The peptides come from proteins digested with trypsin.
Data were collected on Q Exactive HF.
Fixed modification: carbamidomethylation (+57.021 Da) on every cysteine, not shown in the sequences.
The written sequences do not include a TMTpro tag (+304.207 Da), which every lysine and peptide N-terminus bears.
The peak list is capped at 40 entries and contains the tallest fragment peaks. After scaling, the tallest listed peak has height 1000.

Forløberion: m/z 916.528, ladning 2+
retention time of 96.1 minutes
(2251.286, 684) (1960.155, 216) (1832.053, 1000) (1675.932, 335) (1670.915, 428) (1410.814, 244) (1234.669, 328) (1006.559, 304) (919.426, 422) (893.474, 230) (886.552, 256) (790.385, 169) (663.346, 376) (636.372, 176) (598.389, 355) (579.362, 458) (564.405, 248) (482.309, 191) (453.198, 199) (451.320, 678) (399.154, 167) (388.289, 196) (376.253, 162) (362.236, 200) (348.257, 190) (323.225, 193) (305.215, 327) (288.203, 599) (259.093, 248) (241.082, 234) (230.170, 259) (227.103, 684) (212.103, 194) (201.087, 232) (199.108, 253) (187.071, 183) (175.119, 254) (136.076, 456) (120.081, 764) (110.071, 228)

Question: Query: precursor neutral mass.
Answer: (m/z − 1.00728) × 2 = 1831.041 Da.

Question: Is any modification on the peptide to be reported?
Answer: No.

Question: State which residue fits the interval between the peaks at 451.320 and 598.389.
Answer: Gap of 147.069 observed, consistent with residue mass 147.068 for phenylalanine (F).

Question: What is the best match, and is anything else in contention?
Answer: TMVQELLDFK
Confidence in the match: 99%

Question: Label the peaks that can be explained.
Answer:
- imm. F, 120.081
- cleaved tag, 305.215
- y1, 451.320
- y2, 598.389
- b3, 636.372
- b5, 893.474
- b6, 1006.559
- b8, 1234.669
- prec, 1832.053